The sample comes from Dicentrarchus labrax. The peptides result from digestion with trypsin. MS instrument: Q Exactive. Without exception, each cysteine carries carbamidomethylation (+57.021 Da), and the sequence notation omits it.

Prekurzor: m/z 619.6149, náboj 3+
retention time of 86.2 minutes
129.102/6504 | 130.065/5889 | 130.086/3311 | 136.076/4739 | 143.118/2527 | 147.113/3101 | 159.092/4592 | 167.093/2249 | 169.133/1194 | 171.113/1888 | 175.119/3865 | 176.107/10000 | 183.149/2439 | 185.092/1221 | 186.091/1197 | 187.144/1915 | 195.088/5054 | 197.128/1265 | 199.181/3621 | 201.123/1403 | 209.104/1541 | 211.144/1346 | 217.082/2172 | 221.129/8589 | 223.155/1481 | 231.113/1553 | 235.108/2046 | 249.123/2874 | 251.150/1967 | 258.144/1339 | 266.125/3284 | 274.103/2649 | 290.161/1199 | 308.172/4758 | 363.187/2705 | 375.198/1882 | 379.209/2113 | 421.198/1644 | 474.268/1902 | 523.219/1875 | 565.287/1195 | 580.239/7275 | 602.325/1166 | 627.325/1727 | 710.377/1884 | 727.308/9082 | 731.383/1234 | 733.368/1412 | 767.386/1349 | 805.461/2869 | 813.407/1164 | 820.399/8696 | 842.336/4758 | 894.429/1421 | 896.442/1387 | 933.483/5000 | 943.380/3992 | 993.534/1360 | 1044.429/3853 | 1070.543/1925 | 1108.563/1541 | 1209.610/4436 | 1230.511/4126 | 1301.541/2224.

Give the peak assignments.
129.102 → y(1)-H2O
130.086 → y(1)-NH3
147.113 → y(1)
159.092 → Imm-W
221.129 → a(2)
231.113 → b(2)-H2O
249.123 → b(2)
258.144 → y(2)-H2O
266.125 → internal GHA
308.172 → internal IGH
363.187 → y(3)
379.209 → internal IGHA
523.219 → y(4)
580.239 → y(5)
627.325 → b(6)
727.308 → y(6)
813.407 → b(7)
842.336 → y(7)
896.442 → b(8)-H2O
943.380 → y(8)
1044.429 → y(9)
1230.511 → y(10)
1301.541 → y(11)

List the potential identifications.
FTIGHAWTTDFGCSEK - very high
Likely co-fragmented peptide: LIHGLKDEDVPWHISMQVAER/4 at m/z 619.07, with y(1) 175.119, y(3) 375.198, y(4) 474.268, y(5) 602.325, y(6) 733.368, y(7) 820.399, y(8) 933.483, y(9) 1070.543